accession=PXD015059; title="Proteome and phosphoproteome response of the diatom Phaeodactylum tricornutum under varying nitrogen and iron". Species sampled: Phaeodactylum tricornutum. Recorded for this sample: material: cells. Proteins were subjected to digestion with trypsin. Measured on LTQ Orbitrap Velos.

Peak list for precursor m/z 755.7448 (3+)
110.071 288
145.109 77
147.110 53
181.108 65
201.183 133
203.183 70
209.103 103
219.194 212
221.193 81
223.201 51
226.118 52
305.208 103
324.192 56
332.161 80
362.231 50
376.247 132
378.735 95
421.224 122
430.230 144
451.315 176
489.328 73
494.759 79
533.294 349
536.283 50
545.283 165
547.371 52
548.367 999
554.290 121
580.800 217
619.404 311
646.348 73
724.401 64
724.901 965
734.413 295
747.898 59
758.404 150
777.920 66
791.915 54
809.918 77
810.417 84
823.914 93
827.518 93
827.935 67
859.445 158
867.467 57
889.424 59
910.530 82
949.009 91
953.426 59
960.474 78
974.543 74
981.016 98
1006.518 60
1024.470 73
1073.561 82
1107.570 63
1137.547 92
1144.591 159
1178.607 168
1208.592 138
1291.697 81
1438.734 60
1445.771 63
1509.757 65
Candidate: [+304.2054]-GGNPQTFTAIM[+15.9949]AHAPK[+304.2054] (prob. 99%)
Modifications: an iTRAQ 8-plex tag on the N-terminus, oxidation on M11 and an iTRAQ 8-plex tag on K16
Theoretical neutral mass: 2264.2197 Da
Explained intensity: 46%
Backbone bonds with an ion: 13 of 15
Protein match: phosphoenolpyruvate carboxylase (ptpepc2, F1SXA2)
Position in protein: 714-729
Observed mass: 2264.213 Da
Stretches of unproven order: G2-N3, P4-Q5
Fragment matches:
imm H	110.07
whole tag	305.21
int(AIM[+15.9949])	332.16
b1	362.23
y4^2	378.74
y1	451.32
b3	533.29
y2	548.37
y3	619.40
parent-64^3	734.41
b5	758.40
y12-17^2	809.92
y12-17^2+i	810.42
b13^2	823.91
b6	859.45
y6-64	910.53
y6	974.54
b7	1006.52
b8	1107.57
b9	1178.61
b10	1291.70
b11	1438.73
b12	1509.76